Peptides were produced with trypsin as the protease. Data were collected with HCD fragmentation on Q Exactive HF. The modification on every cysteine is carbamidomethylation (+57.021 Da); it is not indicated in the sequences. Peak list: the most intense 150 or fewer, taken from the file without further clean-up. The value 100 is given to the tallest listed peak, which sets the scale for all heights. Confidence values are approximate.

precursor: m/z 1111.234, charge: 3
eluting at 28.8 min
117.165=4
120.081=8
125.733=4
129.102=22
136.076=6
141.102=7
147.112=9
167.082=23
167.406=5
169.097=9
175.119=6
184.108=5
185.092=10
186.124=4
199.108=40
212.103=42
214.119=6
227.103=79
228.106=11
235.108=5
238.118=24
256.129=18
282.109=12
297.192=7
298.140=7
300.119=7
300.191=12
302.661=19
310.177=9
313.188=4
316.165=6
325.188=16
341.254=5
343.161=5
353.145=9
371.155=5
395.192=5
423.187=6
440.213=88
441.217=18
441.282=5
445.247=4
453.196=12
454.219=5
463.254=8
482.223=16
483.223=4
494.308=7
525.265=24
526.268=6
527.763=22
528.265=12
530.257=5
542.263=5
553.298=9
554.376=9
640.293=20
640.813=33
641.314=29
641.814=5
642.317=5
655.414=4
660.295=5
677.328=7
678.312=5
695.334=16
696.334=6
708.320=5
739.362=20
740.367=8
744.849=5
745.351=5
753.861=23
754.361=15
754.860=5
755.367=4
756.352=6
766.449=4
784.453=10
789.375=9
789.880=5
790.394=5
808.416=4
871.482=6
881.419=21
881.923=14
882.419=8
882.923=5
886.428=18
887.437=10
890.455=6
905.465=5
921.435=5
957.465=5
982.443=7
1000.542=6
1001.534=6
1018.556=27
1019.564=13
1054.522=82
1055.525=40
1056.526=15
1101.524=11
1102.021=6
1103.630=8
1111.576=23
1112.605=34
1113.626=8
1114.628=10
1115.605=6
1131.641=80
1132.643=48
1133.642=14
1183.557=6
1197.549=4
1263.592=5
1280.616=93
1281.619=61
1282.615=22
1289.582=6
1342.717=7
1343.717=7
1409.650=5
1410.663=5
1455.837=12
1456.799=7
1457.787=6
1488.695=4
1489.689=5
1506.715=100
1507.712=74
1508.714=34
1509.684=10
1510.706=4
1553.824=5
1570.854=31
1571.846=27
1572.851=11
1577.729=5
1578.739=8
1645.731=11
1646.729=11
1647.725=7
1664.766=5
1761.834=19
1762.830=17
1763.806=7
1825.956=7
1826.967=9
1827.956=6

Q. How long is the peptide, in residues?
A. A total of 30 residues.

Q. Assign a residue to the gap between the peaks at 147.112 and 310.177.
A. Difference 163.065, in line with tyrosine (Y) (residue mass 163.063).

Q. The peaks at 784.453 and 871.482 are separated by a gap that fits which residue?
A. The gap comes to 87.029. The residue that fits is serine (S), residue mass 87.032.

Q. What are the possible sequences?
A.
1) IKVNVTESFLPNIDPSAPEPEPAFVDSQYK, 0.99

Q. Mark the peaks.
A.
| m/z | ion |
|---|---|
| 120.081 | immonium F |
| 129.102 | y1-H2O |
| 136.076 | immonium Y |
| 141.102 | internal-AP-CO |
| 147.112 | y1 |
| 167.082 | internal-PS-H2O |
| 169.097 | internal-AP |
| 184.108 | internal-PN-CO |
| 185.092 | internal-PS |
| 186.124 | internal-VN-CO |
| 199.108 | internal-PE-CO |
| 212.103 | internal-PN |
| 214.119 | internal-VN |
| 227.103 | internal-PE |
| 228.106 | internal-PE 13C |
| 235.108 | internal-SF |
| 238.118 | internal-PSA-H2O |
| 256.129 | internal-PSA |
| 282.109 | internal-DPS-H2O |
| 298.140 | internal-APE |
| 300.119 | internal-DPS |
| 310.177 | y2 |
| 313.188 | internal-VNV |
| 316.165 | internal-PAF |
| 325.188 | internal-LPN |
| 341.254 | b3 |
| 343.161 | internal-NID |
| 371.155 | internal-DPSA |
| 395.192 | internal-APEP |
| 440.213 | internal-PNID |
| 441.217 | internal-PNID 13C |
| 441.282 | internal-KVNV |
| 445.247 | internal-SFLP |
| 453.196 | internal-PEPE |
| 482.223 | internal-PSAPE |
| 483.223 | internal-PSAPE 13C |
| 525.265 | y4 |
| 526.268 | y4 13C |
| 527.763 | y9(2+) |
| 528.265 | y9(2+) 13C |
| 530.257 | internal-PAFVD |
| 542.263 | internal-PEPAF |
| 554.376 | b5 |
| 640.293 | y5 |
| 640.813 | y11(2+) |
| 641.314 | y11(2+) 13C |
| 641.814 | y11(2+) 13C2 |
| 642.317 | y11(2+) 13C3 |
| 655.414 | b6 |
| 739.362 | y6 |
| 740.367 | y6 13C |
| 744.849 | y13-H2O(2+) |
| 745.351 | y13-NH3(2+) |
| 753.861 | y13(2+) |
| 754.361 | y13(2+) 13C |
| 754.860 | y13(2+) 13C2 |
| 755.367 | y13(2+) 13C3 |
| 766.449 | b7-H2O |
| 784.453 | b7 |
| 789.375 | y14(2+) |
| 789.880 | y14(2+) 13C |
| 871.482 | b8 |
| 881.419 | y16(2+) |
| 881.923 | y16(2+) 13C |
| 882.419 | y16(2+) 13C2 |
| 882.923 | y16(2+) 13C3 |
| 886.428 | y7 |
| 887.437 | y7 13C |
| 957.465 | y8 |
| 1000.542 | b9-H2O |
| 1001.534 | b9-NH3 |
| 1018.556 | b9 |
| 1019.564 | b9 13C |
| 1054.522 | y9 |
| 1055.525 | y9 13C |
| 1056.526 | y9 13C2 |
| 1113.626 | b10-H2O |
| 1114.628 | b10-NH3 |
| 1131.641 | b10 |
| 1132.643 | b10 13C |
| 1133.642 | b10 13C2 |
| 1183.557 | y10 |
| 1263.592 | y11-NH3 |
| 1280.616 | y11 |
| 1281.619 | y11 13C |
| 1282.615 | y11 13C2 |
| 1342.717 | b12 |
| 1343.717 | b12 13C |
| 1409.650 | y12 |
| 1410.663 | y12 13C |
| 1455.837 | b13 |
| 1488.695 | y13-H2O |
| 1489.689 | y13-NH3 |
| 1506.715 | y13 |
| 1507.712 | y13 13C |
| 1508.714 | y13 13C2 |
| 1553.824 | b14-NH3 |
| 1570.854 | b14 |
| 1571.846 | b14 13C |
| 1572.851 | b14 13C2 |
| 1577.729 | y14 |
| 1578.739 | y14 13C |
| 1664.766 | y15 |
| 1761.834 | y16 |
| 1762.830 | y16 13C |
| 1825.956 | b17 |
| 1826.967 | b17 13C |
| 1827.956 | b17 13C2 |